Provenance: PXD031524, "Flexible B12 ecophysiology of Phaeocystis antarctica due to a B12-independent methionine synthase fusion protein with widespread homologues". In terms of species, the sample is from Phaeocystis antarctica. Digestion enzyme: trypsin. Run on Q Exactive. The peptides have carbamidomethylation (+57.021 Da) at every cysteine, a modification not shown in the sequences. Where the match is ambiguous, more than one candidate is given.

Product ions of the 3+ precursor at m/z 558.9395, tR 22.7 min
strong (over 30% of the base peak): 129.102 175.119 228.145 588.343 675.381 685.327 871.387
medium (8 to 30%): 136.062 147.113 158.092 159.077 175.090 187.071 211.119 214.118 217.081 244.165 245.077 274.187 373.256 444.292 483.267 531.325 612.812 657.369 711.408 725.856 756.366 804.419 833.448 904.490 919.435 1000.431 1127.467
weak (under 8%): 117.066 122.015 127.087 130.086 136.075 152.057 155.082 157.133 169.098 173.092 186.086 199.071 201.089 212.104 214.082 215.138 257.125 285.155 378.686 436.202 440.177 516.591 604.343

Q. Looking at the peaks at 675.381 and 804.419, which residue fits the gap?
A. Delta = 129.038; match: glutamate (E) (residue mass 129.043).

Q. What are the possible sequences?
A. ARPSASDADESGSAVVR
Probability correct: 99%

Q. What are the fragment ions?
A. 158.092 y1-NH3 | 159.077 int SA | 175.119 y1 | 187.071 int DA | 199.071 int ES-H2O | 211.119 b2-NH3 | 217.081 int ES | 228.145 b2 | 245.077 int DE | 274.187 y2 | 373.256 y3 | 378.686 b8++ | 436.202 b9++ | 444.292 y4 | 483.267 b5 | 531.325 y5 | 588.343 y6 | 657.369 y7-H2O | 675.381 y7 | 685.327 b7 | 756.366 b8 | 804.419 y8 | 871.387 b9 | 1000.431 b10 | 1127.467 b12-NH3

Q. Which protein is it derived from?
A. Uncharacterized protein (PANT1444_LOCUS7040, A0A7S0HHF4), residues 119 to 135.